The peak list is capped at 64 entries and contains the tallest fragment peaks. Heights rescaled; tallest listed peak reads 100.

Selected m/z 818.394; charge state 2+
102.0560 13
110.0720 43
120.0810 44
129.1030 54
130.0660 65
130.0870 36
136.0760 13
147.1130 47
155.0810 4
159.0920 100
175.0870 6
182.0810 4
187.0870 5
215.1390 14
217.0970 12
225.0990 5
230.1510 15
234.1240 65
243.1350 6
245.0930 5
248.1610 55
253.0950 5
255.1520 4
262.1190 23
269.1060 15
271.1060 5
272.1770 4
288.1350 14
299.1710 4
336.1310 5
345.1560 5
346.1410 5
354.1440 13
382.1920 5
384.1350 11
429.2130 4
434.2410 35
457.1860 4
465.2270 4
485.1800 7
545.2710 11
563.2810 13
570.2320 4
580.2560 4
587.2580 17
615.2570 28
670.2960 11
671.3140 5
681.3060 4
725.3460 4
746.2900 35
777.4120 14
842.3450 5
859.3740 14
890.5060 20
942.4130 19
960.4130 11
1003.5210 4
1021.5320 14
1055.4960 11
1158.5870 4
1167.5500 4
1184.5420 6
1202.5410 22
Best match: NFTDHMLTIEWTK (0.99)
Elemental formula: C74H110N18O22S
Calculated monoisotopic mass: 1634.7763 Da
Backbone bonds with an ion: 10 of 12
Organism: Neurospora crassa
Stretches of unproven order: N1-F2, T3-D4
Marked peaks:
102.0560 13 Imm-E
110.0720 43 Imm-H
120.0810 44 Imm-F
129.1030 54 y1-H2O
130.0660 65 unassigned
130.0870 36 y1-NH3
136.0760 13 unassigned
147.1130 47 y1
155.0810 4 unassigned
159.0920 100 Imm-W
175.0870 6 unassigned
182.0810 4 unassigned
187.0870 5 unassigned
215.1390 14 int(LT)
217.0970 12 unassigned
225.0990 5 unassigned
230.1510 15 y2-H2O
234.1240 65 a2
243.1350 6 int(IE)
245.0930 5 b2-NH3
248.1610 55 y2
253.0950 5 unassigned
255.1520 4 unassigned
262.1190 23 b2
269.1060 15 int(HM)
271.1060 5 unassigned
272.1770 4 unassigned
288.1350 14 int(WT)
299.1710 4 unassigned
336.1310 5 unassigned
345.1560 5 b3-H2O
346.1410 5 b3-NH3
354.1440 13 unassigned
382.1920 5 int(HML)
384.1350 11 int(DHM)
429.2130 4 int(IEW)
434.2410 35 y3
457.1860 4 unassigned
465.2270 4 unassigned
485.1800 7 int(TDHM)
545.2710 11 y4-H2O
563.2810 13 y4
570.2320 4 unassigned
580.2560 4 unassigned
587.2580 17 a5
615.2570 28 b5
670.2960 11 unassigned
671.3140 5 unassigned
681.3060 4 unassigned
725.3460 4 unassigned
746.2900 35 b6
777.4120 14 y6
842.3450 5 b7-NH3
859.3740 14 b7
890.5060 20 y7
942.4130 19 b8-H2O
960.4130 11 b8
1003.5210 4 y8-H2O
1021.5320 14 y8
1055.4960 11 b9-H2O
1158.5870 4 y9
1167.5500 4 unassigned
1184.5420 6 b10-H2O
1202.5410 22 b10

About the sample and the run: Organism(s): Neurospora crassa. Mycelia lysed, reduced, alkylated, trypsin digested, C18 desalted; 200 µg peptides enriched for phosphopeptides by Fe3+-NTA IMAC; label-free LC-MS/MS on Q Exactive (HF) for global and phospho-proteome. Sample conditions: strain: FGSC 2489; genotype: wild type; medium: Vogel's salts, pre-grown on 2% sucrose; treatment: cellobiose; dose: 0.5%; time: 2 minute. The digesting enzyme was trypsin.